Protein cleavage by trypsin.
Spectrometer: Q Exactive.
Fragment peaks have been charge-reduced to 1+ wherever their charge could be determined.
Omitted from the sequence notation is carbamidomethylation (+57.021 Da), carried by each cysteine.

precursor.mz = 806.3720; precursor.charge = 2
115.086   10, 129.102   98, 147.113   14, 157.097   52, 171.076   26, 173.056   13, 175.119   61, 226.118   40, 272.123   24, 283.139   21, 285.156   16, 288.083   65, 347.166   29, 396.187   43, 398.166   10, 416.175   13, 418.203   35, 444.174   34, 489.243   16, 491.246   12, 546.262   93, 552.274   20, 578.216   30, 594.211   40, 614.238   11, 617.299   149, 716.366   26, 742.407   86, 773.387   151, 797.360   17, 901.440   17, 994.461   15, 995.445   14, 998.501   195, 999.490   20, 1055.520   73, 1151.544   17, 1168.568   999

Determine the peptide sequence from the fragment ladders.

The precursor, m/z 806.3720 with charge state 2+, has neutral mass 1610.729 Da.

We read the y series from the C-terminus, starting from water plus a proton (19.018):
y1 175.119: +156.101 = R
y3 347.166: +172.047 = a gap that may be D + G (this step gives no order)
y4 418.203: +71.037 = A
y5 489.243: +71.040 = A
y6 546.262: +57.019 = G
y7 617.299: +71.037 = A
y8 716.366: +99.067 = V
y9 773.387: +57.021 = G
y10 901.440: +128.053 = Q
y11 998.501: +97.061 = P
y12 1055.520: +57.019 = G
y13 1168.568: +113.048 = P(+15.99)
What remains between the final y ion and the whole peptide (MH+)? 443.17 = residues left unassigned

b fragments, read from the N-terminus, starting with one proton (1.007):
b(n) 157.097: +156.090 = a gap that may be R, or G + V (this step gives no order)
b(n) 272.123: +115.026 = D
b(n) 444.174: +172.051 = a gap that may be D + G (this step gives no order)
b(n) 614.238: +170.064 = residues left unassigned
b(n) 995.445: +381.207 = residues left unassigned

Sequence with mass gaps: [156.090 Da]D[172.051 Da]P(ox)GPQGVAGAA[172.047 Da]R.

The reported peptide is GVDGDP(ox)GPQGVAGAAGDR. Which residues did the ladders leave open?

GV accounts for the 156.090 gap (calc. 156.090).
GD accounts for the 172.051 gap (calc. 172.048).
GD accounts for the 172.047 gap (calc. 172.048).
The peptide's calculated mass is 1610.728 Da.

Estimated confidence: fairly confident, 90%
Ions assigned:
175.119: y1
347.166: y3
418.203: y4
489.243: y5
546.262: y6
617.299: y7
716.366: y8
773.387: y9
901.440: y10
998.501: y11
1055.520: y12
1168.568: y13
157.097: b2
272.123: b3
444.174: b5
614.238: b7
995.445: b11
1151.544: y13-NH3
129.102: a2
416.175: a5
797.360: prec-H2O²⁺
171.076: int. P(ox)G
173.056: int. DG
226.118: int. PQ
283.139: int. GPQ
285.156: int. QGV
288.083: int. DGD
396.187: int. P(ox)GPQ
552.274: int. P(ox)GPQGV